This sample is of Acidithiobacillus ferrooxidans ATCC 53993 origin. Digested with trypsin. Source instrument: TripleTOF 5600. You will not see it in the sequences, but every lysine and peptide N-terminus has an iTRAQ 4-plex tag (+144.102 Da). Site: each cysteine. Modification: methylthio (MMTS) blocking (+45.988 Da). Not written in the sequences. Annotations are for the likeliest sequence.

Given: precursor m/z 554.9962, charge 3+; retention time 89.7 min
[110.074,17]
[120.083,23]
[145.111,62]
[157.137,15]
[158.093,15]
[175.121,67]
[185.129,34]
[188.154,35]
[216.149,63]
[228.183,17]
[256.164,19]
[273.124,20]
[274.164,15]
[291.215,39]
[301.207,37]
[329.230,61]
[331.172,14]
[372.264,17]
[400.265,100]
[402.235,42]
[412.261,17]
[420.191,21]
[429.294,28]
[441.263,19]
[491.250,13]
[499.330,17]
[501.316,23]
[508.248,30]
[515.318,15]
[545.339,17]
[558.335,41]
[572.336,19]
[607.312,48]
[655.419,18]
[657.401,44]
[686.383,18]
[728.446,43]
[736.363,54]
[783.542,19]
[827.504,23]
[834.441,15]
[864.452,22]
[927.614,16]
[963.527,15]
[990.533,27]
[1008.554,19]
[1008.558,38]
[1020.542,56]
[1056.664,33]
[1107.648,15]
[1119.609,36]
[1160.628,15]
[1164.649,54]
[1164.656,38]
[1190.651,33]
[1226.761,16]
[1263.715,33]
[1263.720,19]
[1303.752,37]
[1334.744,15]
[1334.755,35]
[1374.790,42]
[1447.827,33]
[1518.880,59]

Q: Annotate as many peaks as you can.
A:
175.121	y1+ +R
508.248	y4+ +AFD
607.312	y5+ +V
736.363	y6+ +E
1008.558	y7+ +K
1107.648	y8+ +V
1164.649	y9+ +G
1263.720	y10+ +V
1334.755	y11+ +A
1447.827	y12+ +L
216.149	b1+ +A
329.230	b2+ +L
400.265	b3+ +A
499.330	b4+ +V
655.419	b6+ +GV
927.614	b7+ +K
1056.664	b8+ +E
1226.761	b10+ +VA
158.093	y1-NH3+
273.124	y2-NH3+
420.191	y3-NH3+
990.533	y7-H2O+
188.154	a1+
185.129	internal-LA
256.164	internal-VGV
429.294	internal-GVK
501.316	internal-VKE
558.335	internal-GVKE
120.083	imm. F
145.111	tag ion

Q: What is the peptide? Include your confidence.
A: ALAVGVKEVAFDR
Certainty: 0.99

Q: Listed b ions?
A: b1, b2, b3, b4, b6, b7, b8 and b10.

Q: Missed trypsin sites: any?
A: Count: 1. Location: after K7.

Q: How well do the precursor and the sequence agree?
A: By calculation the m/z is 554.9976, which means an error of -2.4 ppm.

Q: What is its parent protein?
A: Large ribosomal subunit protein uL18 (rplR, B5ELZ5), residues 82 to 94.